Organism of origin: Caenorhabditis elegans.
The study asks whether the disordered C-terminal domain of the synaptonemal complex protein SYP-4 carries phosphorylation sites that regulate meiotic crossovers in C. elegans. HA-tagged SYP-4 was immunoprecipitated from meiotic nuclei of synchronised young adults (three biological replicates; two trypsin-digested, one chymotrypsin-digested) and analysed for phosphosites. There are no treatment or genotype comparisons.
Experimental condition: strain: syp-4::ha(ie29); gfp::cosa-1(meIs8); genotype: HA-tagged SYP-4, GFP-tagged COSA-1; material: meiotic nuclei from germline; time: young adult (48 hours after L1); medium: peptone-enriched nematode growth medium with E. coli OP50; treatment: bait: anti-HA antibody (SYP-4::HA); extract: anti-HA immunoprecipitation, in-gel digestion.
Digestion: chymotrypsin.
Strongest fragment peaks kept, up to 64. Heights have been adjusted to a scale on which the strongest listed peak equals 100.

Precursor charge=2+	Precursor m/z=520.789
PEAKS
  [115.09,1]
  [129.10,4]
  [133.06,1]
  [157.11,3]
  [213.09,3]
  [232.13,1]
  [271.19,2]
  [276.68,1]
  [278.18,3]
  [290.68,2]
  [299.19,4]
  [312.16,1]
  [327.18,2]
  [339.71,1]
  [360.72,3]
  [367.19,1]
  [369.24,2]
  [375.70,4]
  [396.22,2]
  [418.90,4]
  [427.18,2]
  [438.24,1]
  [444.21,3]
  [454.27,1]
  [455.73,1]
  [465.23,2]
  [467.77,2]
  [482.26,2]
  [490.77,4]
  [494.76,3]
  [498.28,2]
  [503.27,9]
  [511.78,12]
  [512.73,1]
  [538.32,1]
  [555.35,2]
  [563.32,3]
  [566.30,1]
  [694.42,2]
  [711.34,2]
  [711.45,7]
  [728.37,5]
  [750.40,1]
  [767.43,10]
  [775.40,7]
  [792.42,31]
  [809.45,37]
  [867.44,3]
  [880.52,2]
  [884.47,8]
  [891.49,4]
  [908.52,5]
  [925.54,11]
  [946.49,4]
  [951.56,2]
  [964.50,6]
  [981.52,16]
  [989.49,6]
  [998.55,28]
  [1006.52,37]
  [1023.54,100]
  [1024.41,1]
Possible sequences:
  RRGARPDVN, very high, 99%
Molecular formula: C41H73N19O13
Theoretical neutral mass: 1039.5635 Da
Intensity explained: 30%
Bonds covered: 6 of 8
Organism: Caenorhabditis elegans
Measured neutral mass: 1039.563 Da
Specificity: one end was not made by the enzyme
Fragment ions:
133.06	y1 +N
232.13	y2 +V
444.21	y4 +PD
728.37	y7 +GAR
884.47	y8 +R
299.19	b5^2
694.42	b6 +P
809.45	b7 +D
908.52	b8 +V
427.18	y4-NH3
711.34	y7-NH3
867.44	y8-NH3
290.68	b5-NH3^2
792.42	b7-NH3
396.22	b7-H2O^2
891.49	b8-NH3
880.52	a8
511.78	precursor-H2O^2
312.16	int(PDV)